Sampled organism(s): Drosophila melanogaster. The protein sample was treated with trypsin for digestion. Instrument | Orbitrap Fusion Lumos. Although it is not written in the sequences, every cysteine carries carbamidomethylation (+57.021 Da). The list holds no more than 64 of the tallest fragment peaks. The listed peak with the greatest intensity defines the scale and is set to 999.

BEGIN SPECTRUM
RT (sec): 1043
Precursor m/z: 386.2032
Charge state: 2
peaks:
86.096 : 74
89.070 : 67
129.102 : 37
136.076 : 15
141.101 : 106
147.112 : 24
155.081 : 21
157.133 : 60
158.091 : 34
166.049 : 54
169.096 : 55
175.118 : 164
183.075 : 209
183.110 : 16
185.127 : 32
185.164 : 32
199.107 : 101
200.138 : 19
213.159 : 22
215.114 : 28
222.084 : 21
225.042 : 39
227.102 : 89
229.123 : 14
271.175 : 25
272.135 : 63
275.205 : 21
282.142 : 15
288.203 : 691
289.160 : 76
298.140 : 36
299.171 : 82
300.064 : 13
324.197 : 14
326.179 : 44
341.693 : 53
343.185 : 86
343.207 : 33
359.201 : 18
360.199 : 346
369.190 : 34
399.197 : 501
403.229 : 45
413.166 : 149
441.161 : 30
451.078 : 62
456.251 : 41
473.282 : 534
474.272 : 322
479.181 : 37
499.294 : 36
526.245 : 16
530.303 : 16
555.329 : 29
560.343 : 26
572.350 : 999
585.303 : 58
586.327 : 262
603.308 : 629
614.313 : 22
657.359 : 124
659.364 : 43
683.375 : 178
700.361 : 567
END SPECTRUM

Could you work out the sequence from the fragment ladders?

A precursor at m/z 386.2032 with charge 2+ means a neutral mass of 770.392 Da.

y series read C-terminus first; origin at water plus a proton (19.018):
y1 175.118: +156.100 = R
y2 288.203: +113.085 = L/I
y3 403.229: +115.026 = D
y5 603.308: +200.079 = a gap that could be A + E
y6 700.361: +97.053 = P
Step from the final y ion to the whole peptide (MH+): 71.04 = A

b fragments, read from the N-terminus, starting with one proton (1.007):
b2 169.096: +168.089 = a gap that could be A + P
b3 298.140: +129.044 = E

Across the two ladders, b 298.140 to the complement of y 403.229: 71.04 = A

For the matched peptide, APEADIR, the calculated mass is 770.392 Da. Telling L from I takes more than these masses.

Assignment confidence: confident, 99%
Matched peaks:
y1: 175.118
y2: 288.203
y3: 403.229
y5: 603.308
y6: 700.361
b2: 169.096
b3: 298.140
y1-NH3: 158.091
y2-NH3: 271.175
y4-H2O: 456.251
y4-NH3²⁺: 229.123
y5-H2O: 585.303
a2: 141.101
internal PEAD: 413.166
imm L/I: 86.096
Likely also present: AQVLAGGR [z=2] - y3 289.160, b3 299.171, y4 360.199, y5 473.282, y6 572.350